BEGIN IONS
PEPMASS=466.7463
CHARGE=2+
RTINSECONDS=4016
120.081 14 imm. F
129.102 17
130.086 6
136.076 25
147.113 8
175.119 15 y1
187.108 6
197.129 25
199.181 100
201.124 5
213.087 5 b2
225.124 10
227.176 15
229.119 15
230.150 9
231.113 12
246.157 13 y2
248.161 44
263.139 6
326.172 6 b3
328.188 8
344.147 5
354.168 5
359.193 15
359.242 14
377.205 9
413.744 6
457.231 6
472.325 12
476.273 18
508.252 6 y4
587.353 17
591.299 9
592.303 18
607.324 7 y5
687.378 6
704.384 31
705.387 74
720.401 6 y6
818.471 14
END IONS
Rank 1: DPLVFDAR (fairly confident)
Calculated mass: 931.4763 Da | Mass error: +1.8 ppm | Explained intensity: 11% | Cleavages seen: 5 of 7 | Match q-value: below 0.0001 | Stretches of unproven order: D1-P2, F5-D6
Looks chimeric with: LILDVETK (2+, m/z 465.78): y1 147.11, b2 227.18, y2 248.16, y3 377.21, y4 476.27, y5 591.30, y6 704.38

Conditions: The sample was taken from Mycobacterium tuberculosis H37Rv. The proteins underwent trypsin digestion. Measurements were performed with Orbitrap Eclipse as the instrument.